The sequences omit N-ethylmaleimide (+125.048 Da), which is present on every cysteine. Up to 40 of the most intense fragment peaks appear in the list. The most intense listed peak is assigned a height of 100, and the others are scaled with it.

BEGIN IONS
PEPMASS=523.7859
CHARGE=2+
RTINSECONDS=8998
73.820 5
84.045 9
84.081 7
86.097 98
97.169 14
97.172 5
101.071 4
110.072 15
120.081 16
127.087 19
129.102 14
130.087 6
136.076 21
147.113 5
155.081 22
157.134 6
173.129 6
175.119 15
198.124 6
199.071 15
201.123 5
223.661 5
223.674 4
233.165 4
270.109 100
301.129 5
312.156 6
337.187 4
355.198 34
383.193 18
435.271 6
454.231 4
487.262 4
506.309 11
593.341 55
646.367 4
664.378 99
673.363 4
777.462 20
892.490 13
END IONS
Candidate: (+26)-AGDIASAFLR
Posterior probability: 85%
Next best: none found
Precursor error: +1.5 ppm | Backbone bonds with an ion: 7 of 9 | From protein: ER membrane protein complex subunit 1 (CG2943-RA, F0JAM8) | Stretches of unproven order: A1-G2, F8-L9
Peak labels: 175.119 y1 | 435.271 y3 | 506.309 y4 | 593.341 y5 | 664.378 y6 | 777.462 y7 | 892.490 y8 | 155.081 b2 | 270.109 b3 | 383.193 b4 | 454.231 b5 | 646.367 y6-H2O | 127.087 a2 | 355.198 a4 | 86.097 imm. L/I | 120.081 imm. F

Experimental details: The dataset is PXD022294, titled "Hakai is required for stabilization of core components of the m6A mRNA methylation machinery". Sample from Drosophila melanogaster. S2R+ cells depleted by dsRNA over 6 days, MG132 for 6 h before RIPA lysis; SILAC heavy/light lysates mixed 1:1, in-gel trypsin digestion, C18 StageTips; LC-MS/MS on Q Exactive Plus, MaxQuant quantification. The sample: strain: S2R+; material: cells; genotype: control knockdown (lacZ dsRNA). Cleavage enzyme: trypsin. Mass spectrometer: Q Exactive Plus. Fragmentation method: HCD.